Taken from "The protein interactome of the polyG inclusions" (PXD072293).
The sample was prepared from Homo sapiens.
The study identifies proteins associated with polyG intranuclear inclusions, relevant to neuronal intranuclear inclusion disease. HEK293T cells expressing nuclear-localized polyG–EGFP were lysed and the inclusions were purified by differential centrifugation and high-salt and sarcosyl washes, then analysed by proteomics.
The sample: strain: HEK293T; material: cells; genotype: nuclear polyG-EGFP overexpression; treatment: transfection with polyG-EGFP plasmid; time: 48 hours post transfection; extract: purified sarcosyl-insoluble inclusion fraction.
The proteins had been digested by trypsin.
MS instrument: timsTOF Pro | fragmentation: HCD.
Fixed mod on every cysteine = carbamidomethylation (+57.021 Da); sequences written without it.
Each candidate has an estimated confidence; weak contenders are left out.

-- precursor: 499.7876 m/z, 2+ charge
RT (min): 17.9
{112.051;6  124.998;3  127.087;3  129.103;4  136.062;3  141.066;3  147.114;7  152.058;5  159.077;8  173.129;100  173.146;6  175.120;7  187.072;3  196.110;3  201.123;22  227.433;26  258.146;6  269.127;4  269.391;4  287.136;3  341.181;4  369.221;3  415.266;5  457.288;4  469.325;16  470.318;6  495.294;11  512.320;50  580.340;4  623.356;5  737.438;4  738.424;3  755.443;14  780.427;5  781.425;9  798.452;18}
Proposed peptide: SLGTQPPK(+43.01)K
Confidence: 0.85
Other candidates: none found
Calculated monoisotopic mass: 997.5556 Da | Mass error: +5.0 ppm | Cleavages seen: 5 of 8 | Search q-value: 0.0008 | Protein match: Nucleolar and coiled-body phosphoprotein 1 (NOLC1, Q14978) | Residues: 303-311 | Protein's organism: Homo sapiens | Measured neutral mass: 997.561 Da | Stretches of unproven order: S1-L2, T4-Q5, P7-K8
What each peak is: y1-18 at 129.103 | GT-18 internal at 141.066 | y1 at 147.114 | GT internal at 159.077 | a2 at 173.129 | b2 at 201.123 | b3 at 258.146 | GTQ-18 internal at 269.127 | GTQ internal at 287.136 | b4-18 at 341.181 | y3 at 415.266 | y4-17 at 495.294 | y4 at 512.320 | y5-17 at 623.356 | y7-18 at 780.427 | y7-17 at 781.425 | y7 at 798.452